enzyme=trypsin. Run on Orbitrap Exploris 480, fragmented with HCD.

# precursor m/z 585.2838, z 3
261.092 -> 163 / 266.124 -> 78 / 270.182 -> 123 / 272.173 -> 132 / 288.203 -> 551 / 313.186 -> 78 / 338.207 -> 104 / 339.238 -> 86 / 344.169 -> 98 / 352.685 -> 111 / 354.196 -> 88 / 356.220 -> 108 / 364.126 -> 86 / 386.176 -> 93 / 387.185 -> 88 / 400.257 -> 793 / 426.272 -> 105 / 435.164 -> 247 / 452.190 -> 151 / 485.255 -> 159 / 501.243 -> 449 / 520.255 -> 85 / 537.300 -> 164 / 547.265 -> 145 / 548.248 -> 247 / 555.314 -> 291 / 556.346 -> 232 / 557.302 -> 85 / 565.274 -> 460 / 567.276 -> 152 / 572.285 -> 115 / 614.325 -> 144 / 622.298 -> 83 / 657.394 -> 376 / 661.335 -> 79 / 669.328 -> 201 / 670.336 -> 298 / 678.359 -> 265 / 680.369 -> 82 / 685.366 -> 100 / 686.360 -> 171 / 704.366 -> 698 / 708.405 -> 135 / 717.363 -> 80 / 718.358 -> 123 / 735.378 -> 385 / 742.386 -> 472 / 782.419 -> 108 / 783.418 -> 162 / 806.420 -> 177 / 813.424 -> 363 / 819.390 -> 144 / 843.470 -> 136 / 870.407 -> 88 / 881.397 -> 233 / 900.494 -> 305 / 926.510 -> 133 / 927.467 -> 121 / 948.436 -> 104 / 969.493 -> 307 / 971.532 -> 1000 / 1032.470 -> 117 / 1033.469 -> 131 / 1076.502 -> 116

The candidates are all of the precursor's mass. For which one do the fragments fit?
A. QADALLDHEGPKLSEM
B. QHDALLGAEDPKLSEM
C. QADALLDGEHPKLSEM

B
Matched fragment ions of the b and y series: 2 for A, 11 for B and 2 for C.

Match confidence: 0.99
Ions assigned: 261.092 [y2-H2O], 266.124 [b2], 339.238 [int PKL], 344.169 [y6-NH3++], 352.685 [y6++], 364.126 [b3-NH3], 426.272 [int PKLS], 435.164 [b4-NH3], 452.190 [b4], 547.265 [b5-H2O], 548.248 [b5-NH3], 555.314 [int PKLSE], 565.274 [b5], 661.335 [b6-NH3], 678.359 [b6], 686.360 [y6-H2O], 704.366 [y6], 717.363 [b7-H2O], 718.358 [b7-NH3], 735.378 [b7], 806.420 [b8], 819.390 [y7], 948.436 [y8], 1032.470 [b10-H2O], 1033.469 [b10-NH3], 1076.502 [y10]